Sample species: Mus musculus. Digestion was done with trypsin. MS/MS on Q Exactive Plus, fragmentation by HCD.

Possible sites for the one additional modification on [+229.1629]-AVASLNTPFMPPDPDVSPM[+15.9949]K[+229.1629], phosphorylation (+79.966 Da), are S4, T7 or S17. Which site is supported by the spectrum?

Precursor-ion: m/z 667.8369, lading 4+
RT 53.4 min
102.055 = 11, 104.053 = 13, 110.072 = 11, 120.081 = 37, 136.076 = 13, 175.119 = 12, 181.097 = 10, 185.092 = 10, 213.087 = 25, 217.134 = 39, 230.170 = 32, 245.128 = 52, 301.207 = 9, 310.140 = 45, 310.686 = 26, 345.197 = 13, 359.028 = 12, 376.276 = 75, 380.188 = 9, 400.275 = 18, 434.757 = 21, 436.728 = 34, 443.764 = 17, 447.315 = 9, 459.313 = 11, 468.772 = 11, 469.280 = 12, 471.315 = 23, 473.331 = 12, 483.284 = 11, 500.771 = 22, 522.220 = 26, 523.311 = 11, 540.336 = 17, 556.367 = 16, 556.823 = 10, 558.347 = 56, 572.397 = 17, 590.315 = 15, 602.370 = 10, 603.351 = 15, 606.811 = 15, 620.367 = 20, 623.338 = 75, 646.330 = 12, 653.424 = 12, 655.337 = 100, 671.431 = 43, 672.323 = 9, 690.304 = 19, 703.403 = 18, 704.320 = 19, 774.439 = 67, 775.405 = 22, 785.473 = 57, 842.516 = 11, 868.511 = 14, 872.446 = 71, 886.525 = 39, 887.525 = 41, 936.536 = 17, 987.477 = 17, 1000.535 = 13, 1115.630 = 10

The peptide is [+229.1629]-AVASLNTPFMPPDPDVS[+79.9663]PM[+15.9949]K[+229.1629]; the site is S17. For y10^2+ at 704.320 and b7 at 886.525, S17 gives a match and placement on T7 gives none. A modification at S17 accounts for b4 at 558.347, b5 at 671.431 and b6 at 785.473, whereas one at S4 does not.

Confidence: confident
Assigned peaks:
m/z 104.053: immonium M
m/z 120.081: immonium F
m/z 185.092: internal PD-CO
m/z 213.087: internal PD
m/z 217.134: internal PF-CO
m/z 230.170: whole tag
m/z 245.128: internal PF
m/z 301.207: b1
m/z 310.140: internal PPD
m/z 310.686: y3^2+
m/z 345.197: y4-H3PO4^2+
m/z 376.276: y1
m/z 400.275: b2
m/z 459.313: y2-CH4SO
m/z 471.315: b3
m/z 500.771: y7-H3PO4^2+
m/z 522.220: internal PPDPD
m/z 523.311: y2
m/z 540.336: b4-H2O
m/z 556.367: y3-CH4SO
m/z 558.347: b4
m/z 606.811: y9-H3PO4^2+
m/z 620.367: y3
m/z 653.424: b5-H2O
m/z 655.337: y10-H3PO4^2+
m/z 671.431: b5
m/z 672.323: y10-CH4SO^2+
m/z 704.320: y10^2+
m/z 785.473: b6
m/z 868.511: b7-H2O
m/z 886.525: b7
m/z 887.525: b7 M+1
m/z 1000.535: y7-H3PO4